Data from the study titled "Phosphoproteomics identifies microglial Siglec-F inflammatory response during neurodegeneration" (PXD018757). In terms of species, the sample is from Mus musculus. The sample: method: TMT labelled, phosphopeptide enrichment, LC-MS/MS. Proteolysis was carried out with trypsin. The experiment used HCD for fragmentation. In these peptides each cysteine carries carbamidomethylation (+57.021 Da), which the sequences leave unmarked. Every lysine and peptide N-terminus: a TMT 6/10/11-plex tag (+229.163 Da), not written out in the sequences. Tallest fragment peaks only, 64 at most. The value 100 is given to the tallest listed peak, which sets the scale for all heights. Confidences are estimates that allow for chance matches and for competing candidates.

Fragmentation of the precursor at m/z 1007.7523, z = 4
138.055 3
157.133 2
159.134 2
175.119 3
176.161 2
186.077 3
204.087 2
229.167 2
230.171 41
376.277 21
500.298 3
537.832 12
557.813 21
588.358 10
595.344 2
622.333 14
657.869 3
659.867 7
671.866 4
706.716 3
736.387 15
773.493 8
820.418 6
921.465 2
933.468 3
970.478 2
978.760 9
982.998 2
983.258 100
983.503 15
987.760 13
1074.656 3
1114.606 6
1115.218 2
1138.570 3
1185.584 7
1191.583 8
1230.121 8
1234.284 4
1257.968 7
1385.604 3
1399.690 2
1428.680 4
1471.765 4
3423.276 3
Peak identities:
* 230.171 = whole tag
* 376.277 = y1
* 500.298 = b5^2
* 537.832 = y5^2
* 557.813 = b6^2
* 588.358 = y3
* 595.344 = y6^2
* 622.333 = b7^2
* 659.867 = y7^2
* 671.866 = b8^2
* 736.387 = b9^2
* 773.493 = b3
* 983.258 = parent-H3PO4^4
* 983.503 = parent-H3PO4^4 iso1
* 1074.656 = y5
* 1114.606 = b6
* 1230.121 = y15-H3PO4^2
* 1428.680 = b19-H3PO4^2
* 1471.765 = b9
Top hit: EGKPEDEVEPEDEEKS(+79.97)DEDEKPDK
Confidence in the match: 0.90
PTMs: phosphorylation on S16 | Elemental formula: C154[13C]20H277N33[15N]5O67P | Calculated mass: 4026.9697 Da | Precursor mass error: +2.6 ppm | Backbone bonds with an ion: 11 of 23 | Observed mass: 4026.980 Da